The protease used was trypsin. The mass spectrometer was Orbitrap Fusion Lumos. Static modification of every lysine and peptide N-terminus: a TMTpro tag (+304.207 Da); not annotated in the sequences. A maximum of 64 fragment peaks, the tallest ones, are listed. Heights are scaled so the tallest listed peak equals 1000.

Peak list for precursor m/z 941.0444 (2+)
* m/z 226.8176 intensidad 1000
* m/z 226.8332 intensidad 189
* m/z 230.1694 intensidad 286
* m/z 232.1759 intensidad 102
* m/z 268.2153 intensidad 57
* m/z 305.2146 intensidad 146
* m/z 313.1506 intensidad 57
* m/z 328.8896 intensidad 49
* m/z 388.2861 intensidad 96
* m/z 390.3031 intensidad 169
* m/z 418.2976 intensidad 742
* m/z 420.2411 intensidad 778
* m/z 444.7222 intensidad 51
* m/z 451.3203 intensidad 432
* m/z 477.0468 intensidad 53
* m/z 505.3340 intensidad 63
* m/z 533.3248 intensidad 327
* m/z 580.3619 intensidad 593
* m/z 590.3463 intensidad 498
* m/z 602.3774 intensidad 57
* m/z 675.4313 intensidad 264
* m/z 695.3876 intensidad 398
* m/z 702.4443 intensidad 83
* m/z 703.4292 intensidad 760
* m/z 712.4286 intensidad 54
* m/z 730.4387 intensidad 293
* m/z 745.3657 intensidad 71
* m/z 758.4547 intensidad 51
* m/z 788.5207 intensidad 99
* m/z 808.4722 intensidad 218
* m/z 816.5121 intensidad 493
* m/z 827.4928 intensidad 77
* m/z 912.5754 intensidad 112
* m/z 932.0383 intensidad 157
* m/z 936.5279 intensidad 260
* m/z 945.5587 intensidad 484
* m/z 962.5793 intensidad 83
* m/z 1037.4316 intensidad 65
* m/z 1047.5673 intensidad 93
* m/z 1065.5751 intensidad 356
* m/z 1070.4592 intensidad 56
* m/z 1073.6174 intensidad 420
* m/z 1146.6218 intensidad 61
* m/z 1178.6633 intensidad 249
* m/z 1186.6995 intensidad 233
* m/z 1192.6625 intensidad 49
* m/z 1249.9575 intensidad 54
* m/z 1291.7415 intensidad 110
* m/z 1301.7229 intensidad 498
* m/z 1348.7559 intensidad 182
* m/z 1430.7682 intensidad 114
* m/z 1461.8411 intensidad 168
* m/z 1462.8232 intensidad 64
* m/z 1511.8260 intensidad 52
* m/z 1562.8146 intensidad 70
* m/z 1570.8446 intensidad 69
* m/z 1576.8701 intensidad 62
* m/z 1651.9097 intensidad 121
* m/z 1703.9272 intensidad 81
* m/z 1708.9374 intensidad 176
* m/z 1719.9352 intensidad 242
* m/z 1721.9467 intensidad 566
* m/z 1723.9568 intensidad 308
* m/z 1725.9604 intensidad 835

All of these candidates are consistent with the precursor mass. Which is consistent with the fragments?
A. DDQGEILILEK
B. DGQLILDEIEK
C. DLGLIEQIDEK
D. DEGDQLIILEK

Which one? C, DLGLIEQIDEK. How many b and y ions match? 6 for A, 6 for B, 20 for C and 6 for D.

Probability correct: 0.99
Annotation: intact tag at 305.2146 | b(1) at 420.2411 | y(1) at 451.3203 | a(2) at 505.3340 | b(2) at 533.3248 | y(2) at 580.3619 | b(3) at 590.3463 | a(4) at 675.4313 | y(3) at 695.3876 | b(4) at 703.4292 | a(5) at 788.5207 | y(4) at 808.4722 | b(5) at 816.5121 | precursor-H2O 2+ at 932.0383 | y(5) at 936.5279 | b(6) at 945.5587 | y(6)-H2O at 1047.5673 | y(6) at 1065.5751 | b(7) at 1073.6174 | y(7) at 1178.6633 | b(8) at 1186.6995 | y(8) at 1291.7415 | b(9) at 1301.7229 | y(9) at 1348.7559 | b(10) at 1430.7682 | y(10) at 1461.8411